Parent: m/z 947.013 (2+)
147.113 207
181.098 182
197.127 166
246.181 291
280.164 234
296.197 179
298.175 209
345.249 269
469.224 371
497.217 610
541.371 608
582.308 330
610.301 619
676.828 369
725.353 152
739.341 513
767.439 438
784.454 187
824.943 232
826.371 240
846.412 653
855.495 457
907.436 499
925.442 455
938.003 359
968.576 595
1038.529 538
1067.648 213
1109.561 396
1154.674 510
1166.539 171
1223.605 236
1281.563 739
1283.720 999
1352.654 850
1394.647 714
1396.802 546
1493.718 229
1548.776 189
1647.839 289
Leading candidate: MLDHLESVLANEPVVVK 99%
Modifications: none
Monoisotopic mass: 1892.0077 Da
Explained intensity: 80%
Residues whose order the peaks leave open: M1-L2
Identified fragments:
* 147.113 = y1
* 197.127 = int(PV)
* 246.181 = y2
* 296.197 = int(PVV)
* 345.249 = y3
* 469.224 = a4
* 497.217 = b4
* 541.371 = y5
* 582.308 = a5
* 610.301 = b5
* 676.828 = b12++
* 725.353 = b13++
* 739.341 = b6
* 767.439 = y14++
* 784.454 = y7
* 824.943 = y15++
* 826.371 = b7
* 855.495 = y8
* 907.436 = b8-H2O
* 925.442 = b8
* 938.003 = p-H2O++
* 968.576 = y9
* 1038.529 = b9
* 1067.648 = y10
* 1109.561 = b10
* 1154.674 = y11
* 1223.605 = b11
* 1283.720 = y12
* 1352.654 = b12
* 1396.802 = y13
* 1548.776 = b14
* 1647.839 = b15

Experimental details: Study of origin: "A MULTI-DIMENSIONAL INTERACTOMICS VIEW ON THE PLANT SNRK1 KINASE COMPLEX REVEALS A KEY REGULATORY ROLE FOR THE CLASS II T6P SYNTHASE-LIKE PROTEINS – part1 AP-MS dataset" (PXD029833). The sample was taken from Arabidopsis thaliana. Protease for the digest: trypsin.